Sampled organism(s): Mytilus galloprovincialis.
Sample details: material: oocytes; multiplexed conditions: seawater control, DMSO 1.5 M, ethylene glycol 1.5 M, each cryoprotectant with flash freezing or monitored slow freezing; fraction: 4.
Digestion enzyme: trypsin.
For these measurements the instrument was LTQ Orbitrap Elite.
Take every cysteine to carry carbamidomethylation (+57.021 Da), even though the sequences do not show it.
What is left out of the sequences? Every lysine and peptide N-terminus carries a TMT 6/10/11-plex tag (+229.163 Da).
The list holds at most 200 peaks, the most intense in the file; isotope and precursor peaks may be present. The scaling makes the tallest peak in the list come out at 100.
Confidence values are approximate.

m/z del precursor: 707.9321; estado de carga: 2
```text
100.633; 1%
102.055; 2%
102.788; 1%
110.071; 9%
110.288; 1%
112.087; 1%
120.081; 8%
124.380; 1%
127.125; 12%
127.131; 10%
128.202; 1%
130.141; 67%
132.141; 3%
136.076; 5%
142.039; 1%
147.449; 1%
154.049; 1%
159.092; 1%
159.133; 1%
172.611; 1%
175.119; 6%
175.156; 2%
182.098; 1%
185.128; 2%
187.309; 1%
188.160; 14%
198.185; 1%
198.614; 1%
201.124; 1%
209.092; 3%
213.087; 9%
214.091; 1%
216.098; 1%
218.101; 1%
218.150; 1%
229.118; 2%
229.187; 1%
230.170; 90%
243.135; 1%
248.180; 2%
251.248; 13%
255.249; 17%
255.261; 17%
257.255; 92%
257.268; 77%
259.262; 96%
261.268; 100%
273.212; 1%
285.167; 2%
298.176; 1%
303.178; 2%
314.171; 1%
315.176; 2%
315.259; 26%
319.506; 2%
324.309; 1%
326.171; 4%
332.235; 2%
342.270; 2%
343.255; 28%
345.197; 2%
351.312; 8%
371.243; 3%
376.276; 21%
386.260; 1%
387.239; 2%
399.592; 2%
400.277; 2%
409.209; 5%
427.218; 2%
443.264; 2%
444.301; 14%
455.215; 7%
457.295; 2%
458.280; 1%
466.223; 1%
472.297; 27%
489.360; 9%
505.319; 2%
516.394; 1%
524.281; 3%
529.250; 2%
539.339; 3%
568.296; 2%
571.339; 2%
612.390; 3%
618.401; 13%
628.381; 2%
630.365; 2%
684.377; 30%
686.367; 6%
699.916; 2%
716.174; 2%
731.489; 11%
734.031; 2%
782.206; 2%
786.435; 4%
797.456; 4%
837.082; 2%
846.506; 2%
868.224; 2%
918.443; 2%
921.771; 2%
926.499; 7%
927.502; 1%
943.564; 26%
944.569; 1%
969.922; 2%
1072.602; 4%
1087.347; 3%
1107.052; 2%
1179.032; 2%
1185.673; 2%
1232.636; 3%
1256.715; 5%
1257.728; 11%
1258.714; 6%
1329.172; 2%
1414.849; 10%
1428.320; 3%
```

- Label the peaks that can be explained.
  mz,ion
102.055,imm(E)
127.125,reporter
127.131,reporter
130.141,reporter
230.170,whole tag
315.259,a1
326.171,int(PDI)
343.255,b1
376.276,y1
444.301,a2
455.215,int(EPDI)
472.297,b2
489.360,y2
568.296,int(PDIEL)
618.401,y3
684.377,b4
731.489,y4
797.456,b5
846.506,y5
926.499,b6
927.502,b6 iso1
943.564,y6
944.569,y6 iso1
1072.602,y7
1414.849,p

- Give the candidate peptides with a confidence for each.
  1) LEPDIELK (firm, 99%)